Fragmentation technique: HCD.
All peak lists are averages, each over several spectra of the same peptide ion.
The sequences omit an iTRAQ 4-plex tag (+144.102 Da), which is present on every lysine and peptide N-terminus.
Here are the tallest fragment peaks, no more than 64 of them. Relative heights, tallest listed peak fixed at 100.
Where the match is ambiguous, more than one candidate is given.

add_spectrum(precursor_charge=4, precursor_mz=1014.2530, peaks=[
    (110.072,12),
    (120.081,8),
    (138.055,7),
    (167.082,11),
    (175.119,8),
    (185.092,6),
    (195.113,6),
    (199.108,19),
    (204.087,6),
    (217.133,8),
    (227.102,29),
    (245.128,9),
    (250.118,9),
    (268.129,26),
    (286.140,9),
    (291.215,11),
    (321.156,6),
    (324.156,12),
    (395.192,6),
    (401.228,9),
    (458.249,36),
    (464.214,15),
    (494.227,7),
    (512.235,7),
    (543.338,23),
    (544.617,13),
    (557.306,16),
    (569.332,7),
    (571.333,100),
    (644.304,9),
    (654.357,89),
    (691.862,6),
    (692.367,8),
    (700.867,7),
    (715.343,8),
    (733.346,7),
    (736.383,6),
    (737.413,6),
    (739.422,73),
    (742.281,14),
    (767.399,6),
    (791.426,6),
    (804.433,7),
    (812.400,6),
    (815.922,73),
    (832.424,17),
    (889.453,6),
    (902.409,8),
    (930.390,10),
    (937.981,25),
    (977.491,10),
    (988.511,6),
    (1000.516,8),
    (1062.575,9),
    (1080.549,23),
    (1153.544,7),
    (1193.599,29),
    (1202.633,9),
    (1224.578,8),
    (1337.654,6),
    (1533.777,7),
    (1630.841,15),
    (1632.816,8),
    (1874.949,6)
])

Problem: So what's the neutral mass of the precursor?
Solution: The expression (m/z − 1.00728) × 4 evaluates to 4052.983 Da.

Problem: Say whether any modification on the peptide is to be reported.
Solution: Yes, record phosphorylation on S12.

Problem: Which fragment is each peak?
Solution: 175.119 is y1 +R; 557.306 is y5; 654.357 is y6 +P; 791.426 is y7 +H; 1153.544 is y11; 1224.578 is y12 +A; 1337.654 is y13 +L; 1533.777 is y15 +PV; 767.399 is y15^2; 1630.841 is y16 +P; 815.922 is y16^2; 889.453 is y17^2 +F; 1874.949 is y18 +P; 937.981 is y18^2; 988.511 is y19^2 +T; 1080.549 is y21^2 +PS; 1193.599 is y23^2 +PE; 401.228 is b3 +AGQ; 458.249 is b4 +G; 571.333 is b5 +I; 739.422 is b7 +PA; 1062.575 is b10 +PPE; 245.128 is y2-17; 1202.633 is b12-98; 543.338 is a5; 167.082 is int. PS-18; 185.092 is int. PS; 195.113 is int. PP; 199.108 is int. PT; 227.102 is int. PE; 268.129 is int. PST-18; 286.140 is int. PST; 324.156 is int. PPE; 395.192 is int. APPE; 512.235 is int. PEPST; 110.072 is immonium H; 120.081 is immonium F

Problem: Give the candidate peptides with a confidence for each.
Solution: AGQGIPAPPEAS[+79.9663]PTAVPEPSTPFPPVLASGMSHPPPTSR (confidence 95%)

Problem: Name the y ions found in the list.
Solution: y1, y5, y6, y7, y11, y12, y13, y15, y16, y17, y18, y19, y21 and y23.